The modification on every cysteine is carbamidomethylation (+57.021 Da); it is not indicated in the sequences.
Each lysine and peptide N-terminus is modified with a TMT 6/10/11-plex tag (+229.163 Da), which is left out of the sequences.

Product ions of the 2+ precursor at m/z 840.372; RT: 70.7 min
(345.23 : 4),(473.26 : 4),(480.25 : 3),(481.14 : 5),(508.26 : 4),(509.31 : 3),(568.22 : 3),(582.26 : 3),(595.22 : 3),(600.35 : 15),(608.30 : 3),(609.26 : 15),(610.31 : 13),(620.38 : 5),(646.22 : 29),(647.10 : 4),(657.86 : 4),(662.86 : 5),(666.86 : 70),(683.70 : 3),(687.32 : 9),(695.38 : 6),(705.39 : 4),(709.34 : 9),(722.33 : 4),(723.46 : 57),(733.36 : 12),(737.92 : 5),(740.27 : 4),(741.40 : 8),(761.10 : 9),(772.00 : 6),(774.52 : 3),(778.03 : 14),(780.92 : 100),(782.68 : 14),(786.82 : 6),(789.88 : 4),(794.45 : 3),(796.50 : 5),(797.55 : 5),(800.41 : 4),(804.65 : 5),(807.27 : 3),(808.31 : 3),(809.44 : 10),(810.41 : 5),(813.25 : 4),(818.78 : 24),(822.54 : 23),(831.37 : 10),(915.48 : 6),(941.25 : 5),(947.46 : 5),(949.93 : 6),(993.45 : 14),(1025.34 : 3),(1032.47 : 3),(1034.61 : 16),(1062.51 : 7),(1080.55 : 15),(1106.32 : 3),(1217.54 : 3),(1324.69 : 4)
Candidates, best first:
1. DWDSPYSHDLDT - high
Modifications: only the fixed ones
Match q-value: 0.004
Source protein: 5'-3' exonuclease PLD3 (PLD3, Q8IV08)
Taxon: Homo sapiens
Neutral mass: 1678.729 Da
Termini: one end was not made by the enzyme
Labelled peaks:
ion	m/z
b1	345.23
y5-18	582.26
y5	600.35
b8^2	609.26
b3	646.22
b3 M+1	647.10
b9^2	666.86
y6	687.32
a4	705.39
b10^2	723.46
b4	733.36
b11^2	780.92
parent-18^2	831.37
y8	947.46
b6	993.45
y9	1034.61
b7-18	1062.51
b7	1080.55
b8	1217.54

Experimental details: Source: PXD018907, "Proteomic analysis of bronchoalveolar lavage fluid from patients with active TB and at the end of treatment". The sample under study is from Homo sapiens. Conditions of this sample: material: bronchoalveolar lavage fluid supernatant; mixed groups: active TB pretreatment and end of treatment in one TMT set; extract: albumin and IgG depleted, C18 StageTip fractionated peptides; fraction: fraction 2. Digestion was done with trypsin. Measured on Orbitrap Fusion Lumos (CID). Fragment tolerance: 0.5 m/z.